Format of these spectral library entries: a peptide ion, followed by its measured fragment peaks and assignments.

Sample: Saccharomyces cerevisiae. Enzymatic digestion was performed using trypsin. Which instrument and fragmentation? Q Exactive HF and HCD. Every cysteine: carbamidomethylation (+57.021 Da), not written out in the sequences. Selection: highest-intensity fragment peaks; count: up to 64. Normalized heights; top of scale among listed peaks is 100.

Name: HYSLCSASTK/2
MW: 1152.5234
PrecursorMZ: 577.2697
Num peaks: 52
84.045 6
84.082 27 K-NH3 immonium
86.097 11 L/I immonium
87.662 6
91.058 20
96.323 6
102.056 7
110.072 98 H immonium
129.067 6
129.103 32 y1-H2O+
130.087 12 y1-NH3+
133.044 9 C(cam) immonium
138.066 10
138.845 6
147.113 20 y1+
147.981 6
160.838 6
162.763 5
167.056 10
169.099 9
215.139 10
219.785 7
220.148 26
220.174 100
228.115 9
235.819 8
239.095 26
239.121 7
248.160 9 y2+
273.135 37 a2+
277.059 6
285.010 22
288.156 7
290.162 8
299.061 16
301.130 40 b2+
344.976 6
355.071 65
428.850 7
438.828 9
480.811 11
510.786 8
531.781 9
540.772 15
558.765 9
566.786 12
567.772 8
568.255 8
653.291 8 y6+
826.788 7
853.406 18 y8+
1016.475 11 y9+
Match probability: 0.99